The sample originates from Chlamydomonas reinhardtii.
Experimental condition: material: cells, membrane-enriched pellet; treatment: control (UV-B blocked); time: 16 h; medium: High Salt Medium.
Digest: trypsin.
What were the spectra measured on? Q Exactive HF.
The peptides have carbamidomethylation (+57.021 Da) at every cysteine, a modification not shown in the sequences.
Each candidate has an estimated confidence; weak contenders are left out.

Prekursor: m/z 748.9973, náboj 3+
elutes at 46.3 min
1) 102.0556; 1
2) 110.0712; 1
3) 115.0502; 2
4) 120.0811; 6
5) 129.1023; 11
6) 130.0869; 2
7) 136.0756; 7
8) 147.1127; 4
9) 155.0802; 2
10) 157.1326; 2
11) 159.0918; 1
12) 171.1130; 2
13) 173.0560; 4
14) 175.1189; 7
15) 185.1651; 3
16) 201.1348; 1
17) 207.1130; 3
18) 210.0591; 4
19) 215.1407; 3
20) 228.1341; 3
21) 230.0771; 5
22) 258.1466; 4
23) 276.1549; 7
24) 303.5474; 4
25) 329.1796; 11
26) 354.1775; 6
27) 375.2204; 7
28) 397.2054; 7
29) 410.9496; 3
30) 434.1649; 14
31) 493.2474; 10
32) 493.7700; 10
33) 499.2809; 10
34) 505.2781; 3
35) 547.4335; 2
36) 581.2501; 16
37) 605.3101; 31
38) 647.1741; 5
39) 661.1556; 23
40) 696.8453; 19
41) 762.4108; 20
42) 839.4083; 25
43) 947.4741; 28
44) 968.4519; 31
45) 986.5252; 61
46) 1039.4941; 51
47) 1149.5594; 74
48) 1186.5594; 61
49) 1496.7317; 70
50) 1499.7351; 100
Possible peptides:
- GGDGDEAEAKEFAEAYTEVEK: 0.99
Chemical formula: C95H141N23O40
Precursor mass error: -0.2 ppm
Explained intensity: 43%
Backbone bonds with an ion: 10 of 20
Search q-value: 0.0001
Observed mass: 2243.970 Da
Order not fixed by the main ion series: G4-E11, A15-Y16, T17-E18
Annotation:
- y13-H2O+, 1496.7317
- y10+, 1186.5594
- y9+, 1039.4941
- y8+, 968.4519
- y5+, 605.3101
- y7+, 839.4083
- EAK internal, 329.1796
- y1-H2O+, 129.1023
- y3+, 375.2204
- Y immonium, 136.0756
- y2+, 276.1549
- F immonium, 120.0811
- b3+, 230.0771
- y2-H2O+, 258.1466
- y1+, 147.1127
- b2+, 115.0502
- y1-NH3+, 130.0869
- E immonium, 102.0556